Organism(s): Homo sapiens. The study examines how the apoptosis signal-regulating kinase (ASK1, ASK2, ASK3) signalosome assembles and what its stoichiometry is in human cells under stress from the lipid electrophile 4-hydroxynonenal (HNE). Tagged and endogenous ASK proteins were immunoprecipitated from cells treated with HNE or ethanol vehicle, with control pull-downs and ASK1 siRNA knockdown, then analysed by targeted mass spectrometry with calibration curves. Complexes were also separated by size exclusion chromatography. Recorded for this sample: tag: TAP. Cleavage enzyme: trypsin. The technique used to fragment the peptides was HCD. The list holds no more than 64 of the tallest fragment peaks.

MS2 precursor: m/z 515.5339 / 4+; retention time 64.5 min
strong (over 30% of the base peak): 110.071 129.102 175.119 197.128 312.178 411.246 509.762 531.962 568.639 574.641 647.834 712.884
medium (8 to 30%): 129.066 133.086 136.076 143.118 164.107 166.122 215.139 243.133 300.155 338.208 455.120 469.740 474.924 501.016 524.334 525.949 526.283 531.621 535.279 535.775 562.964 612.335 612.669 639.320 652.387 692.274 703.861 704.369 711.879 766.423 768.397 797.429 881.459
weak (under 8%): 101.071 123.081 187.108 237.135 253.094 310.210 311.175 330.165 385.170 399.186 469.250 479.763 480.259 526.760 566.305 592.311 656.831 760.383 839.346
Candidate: [-17.0265]-QILEGLKYLHDNQIVHR
Estimated confidence: 99%
Precursor mass error: +2.6 ppm
Intensity explained: 62%
Species: Homo sapiens
Labelled peaks: 101.071 immonium Q, 110.071 immonium H, 136.076 immonium Y, 175.119 y1+, 197.128 a2+, 215.139 internal-LE-CO, 237.135 internal-VH, 243.133 internal-LE, 253.094 internal-HD, 300.155 internal-LEG, 310.210 a3+, 312.178 y2+, 338.208 b3+, 411.246 y3+, 474.924 y11+++, 509.762 y8++, 524.334 y4+, 531.621 y13+++, 566.305 y9++, 574.641 y14+++, 612.335 y15+++, 612.669 y15+++ isotope, 639.320 y10-NH3++, 647.834 y10++, 652.387 y5+, 704.369 b12++, 711.879 y11++, 766.423 y6+, 768.397 b13++, 881.459 y7+